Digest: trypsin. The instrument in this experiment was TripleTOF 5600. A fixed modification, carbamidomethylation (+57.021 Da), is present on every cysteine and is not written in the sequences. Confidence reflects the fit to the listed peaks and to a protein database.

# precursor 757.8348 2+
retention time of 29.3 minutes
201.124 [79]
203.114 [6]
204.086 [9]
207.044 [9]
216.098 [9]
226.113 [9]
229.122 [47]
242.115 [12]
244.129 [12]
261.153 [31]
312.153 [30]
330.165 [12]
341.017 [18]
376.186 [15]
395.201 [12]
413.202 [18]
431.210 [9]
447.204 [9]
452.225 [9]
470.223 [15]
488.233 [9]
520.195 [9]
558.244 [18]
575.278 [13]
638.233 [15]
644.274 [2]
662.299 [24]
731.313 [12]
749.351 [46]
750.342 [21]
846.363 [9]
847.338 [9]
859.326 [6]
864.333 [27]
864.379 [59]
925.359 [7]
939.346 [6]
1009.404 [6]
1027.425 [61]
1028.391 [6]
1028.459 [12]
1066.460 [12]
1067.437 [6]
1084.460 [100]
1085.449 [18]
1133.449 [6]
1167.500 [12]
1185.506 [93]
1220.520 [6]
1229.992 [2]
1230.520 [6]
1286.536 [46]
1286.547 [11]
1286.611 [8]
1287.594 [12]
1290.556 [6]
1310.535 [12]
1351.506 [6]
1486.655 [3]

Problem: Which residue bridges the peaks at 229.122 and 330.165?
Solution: The gap amounts to 101.043; the matching residue is threonine (T) at residue mass 101.048.

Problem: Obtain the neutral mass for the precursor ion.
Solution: Result 1513.655 Da; calc: (m/z − 1.00728) × 2.

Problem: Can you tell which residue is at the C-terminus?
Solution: Residue: lysine (K).

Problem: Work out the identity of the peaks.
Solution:
- y2 +NK, 261.153
- y3 +D, 376.186
- y5 +QA, 575.278
- y6 +S, 662.299
- y7 +S, 749.351
- y8 +D, 864.379
- y9 +Y, 1027.425
- y10 +G, 1084.460
- y11 +T, 1185.506
- y12 +T, 1286.547
- b2 +DL, 229.122
- b3 +T, 330.165
- b4 +T, 431.210
- b5 +G, 488.233
- y2-NH3, 244.129
- y5-NH3, 558.244
- y8-H2O, 846.363
- y8-NH3, 847.338
- y9-H2O, 1009.404
- y10-H2O, 1066.460
- y10-NH3, 1067.437
- y11-H2O, 1167.500
- b3-H2O, 312.153
- b4-H2O, 413.202
- b5-H2O, 470.223
- b13-NH3, 1351.506
- a2, 201.124
- SQ internal, 216.098

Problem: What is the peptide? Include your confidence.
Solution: DLTTGYDSSQADNK, 0.99

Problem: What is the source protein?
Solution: Phosphoglucomutase 2 (A0A8K9UPU1), residues 519 to 532 (shared; other genes: 7).

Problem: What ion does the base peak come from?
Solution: m/z: 1084.460 | Ion: y10 | Description: the last 10 residues (GYDSSQADNK), charge 1+

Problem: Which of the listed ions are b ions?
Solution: b2, b3, b4 and b5.